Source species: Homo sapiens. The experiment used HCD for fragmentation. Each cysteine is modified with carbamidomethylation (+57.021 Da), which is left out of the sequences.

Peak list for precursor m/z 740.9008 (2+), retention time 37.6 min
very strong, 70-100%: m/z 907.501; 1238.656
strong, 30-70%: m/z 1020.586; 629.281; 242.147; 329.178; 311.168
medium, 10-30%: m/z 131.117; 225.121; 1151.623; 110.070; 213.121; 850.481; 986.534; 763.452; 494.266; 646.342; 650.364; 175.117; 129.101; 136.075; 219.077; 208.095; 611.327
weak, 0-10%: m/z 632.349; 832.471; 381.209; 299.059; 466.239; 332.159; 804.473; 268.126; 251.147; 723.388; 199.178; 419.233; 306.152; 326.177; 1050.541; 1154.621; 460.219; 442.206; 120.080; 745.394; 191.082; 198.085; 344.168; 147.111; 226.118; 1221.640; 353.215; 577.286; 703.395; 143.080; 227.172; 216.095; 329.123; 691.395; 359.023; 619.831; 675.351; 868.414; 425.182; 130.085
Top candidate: LQSMLGSLRPAHLG picked at isotope +1
P(correct): 90%
Chemical formula: C64H110N20O18S
Theoretical neutral mass: 1478.8028 Da
Explained intensity: 64%
Protein: Tetratricopeptide repeat protein 5 (TTC5, Q8N0Z6)
Protein's organism: Homo sapiens
Precursor neutral mass: 1479.787 Da (M+1 peak)
Labelled peaks: 110.070 = H immonium, 191.082 = int(SM-CO), 198.085 = int(QS-H2O), 216.095 = int(QS), 219.077 = int(SM), 225.121 = b2-NH3+, 242.147 = b2+, 251.147 = int(HL), 306.152 = int(PAH), 311.168 = b3-H2O+, 326.177 = y3+, 329.178 = b3+, 332.159 = int(SML), 419.233 = int(PAHL), 442.206 = b4-H2O+, 460.219 = b4+, 494.266 = y5+, 619.831 = y12++, 646.342 = b12++, 650.364 = y6+, 675.351 = y13-NH3++, 763.452 = y7+, 832.471 = y8-H2O+, 850.481 = y8+, 907.501 = y9+, 986.534 = b9+, 1020.586 = y10+, 1151.623 = y11+, 1154.621 = b11+, 1238.656 = y12+